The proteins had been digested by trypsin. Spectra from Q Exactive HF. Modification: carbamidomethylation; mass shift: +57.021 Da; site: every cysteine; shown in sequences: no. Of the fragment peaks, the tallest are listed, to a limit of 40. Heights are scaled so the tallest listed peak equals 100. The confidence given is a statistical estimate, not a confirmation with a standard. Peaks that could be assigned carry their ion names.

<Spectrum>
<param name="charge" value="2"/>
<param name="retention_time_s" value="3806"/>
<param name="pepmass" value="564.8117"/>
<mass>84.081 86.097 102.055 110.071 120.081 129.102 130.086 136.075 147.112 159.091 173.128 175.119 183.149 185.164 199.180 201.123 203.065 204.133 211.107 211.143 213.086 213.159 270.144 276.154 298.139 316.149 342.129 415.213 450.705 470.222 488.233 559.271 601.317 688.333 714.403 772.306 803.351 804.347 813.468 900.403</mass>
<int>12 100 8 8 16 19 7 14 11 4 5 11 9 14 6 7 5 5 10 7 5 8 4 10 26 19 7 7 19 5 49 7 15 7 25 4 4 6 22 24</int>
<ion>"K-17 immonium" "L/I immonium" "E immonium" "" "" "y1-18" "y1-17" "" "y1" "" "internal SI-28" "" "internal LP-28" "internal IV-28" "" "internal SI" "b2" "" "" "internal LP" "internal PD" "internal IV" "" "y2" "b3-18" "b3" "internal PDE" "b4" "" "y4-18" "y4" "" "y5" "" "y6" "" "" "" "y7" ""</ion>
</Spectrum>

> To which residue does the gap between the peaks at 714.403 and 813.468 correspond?
A gap of 99.065 fits valine (V), residue mass 99.068.

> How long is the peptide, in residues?
A total of 10 residues.

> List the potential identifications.
1. DSIVLLPDEK (prob. 0.99)

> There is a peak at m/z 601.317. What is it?
You are looking at y5 at m/z 601.317, which corresponds to the last 5 residues (LPDEK), charge 1+.

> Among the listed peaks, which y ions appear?
y1, y2, y4, y5, y6 and y7.